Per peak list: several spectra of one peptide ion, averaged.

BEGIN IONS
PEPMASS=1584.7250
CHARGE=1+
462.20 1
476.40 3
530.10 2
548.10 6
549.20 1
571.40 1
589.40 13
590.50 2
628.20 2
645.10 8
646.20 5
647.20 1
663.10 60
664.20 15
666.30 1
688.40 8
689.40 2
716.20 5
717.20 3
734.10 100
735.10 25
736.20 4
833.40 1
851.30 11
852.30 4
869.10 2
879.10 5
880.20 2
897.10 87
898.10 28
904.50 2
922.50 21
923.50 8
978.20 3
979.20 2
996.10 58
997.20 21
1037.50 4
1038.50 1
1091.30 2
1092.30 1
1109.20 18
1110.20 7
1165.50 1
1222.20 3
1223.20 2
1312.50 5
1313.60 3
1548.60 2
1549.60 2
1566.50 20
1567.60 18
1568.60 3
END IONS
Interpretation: C[+39.9949]EFQDAYVLLSEK
Certainty: 99%
From protein: 60 kDa heat shock protein, mitochondrial (Hspd1, P63039)
Protein positions: 237-249
Residues the ladder does not order: C1-E2, F3-Q4, L10-K13
Ion assignments:
589.40: y5
688.40: y6
851.30: y7
922.50: y8
1037.50: y9
1312.50: y11
663.10: b5
734.10: b6
897.10: b7
996.10: b8
1109.20: b9
716.20: b6-H2O
879.10: b7-H2O
978.20: b8-H2O
1566.50: p-H2O
590.50: y5 isotope
664.20: b5 isotope
689.40: y6 isotope
735.10: b6 isotope
852.30: y7 isotope
880.20: b7-H2O isotope
898.10: b7 isotope
923.50: y8 isotope
997.20: b8 isotope
1038.50: y9 isotope
1110.20: b9 isotope
1313.60: y11 isotope

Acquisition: Taxon: Rattus norvegicus. Ion dissociation was performed by CID. The fragment scans are low resolution (about ±0.5 m/z).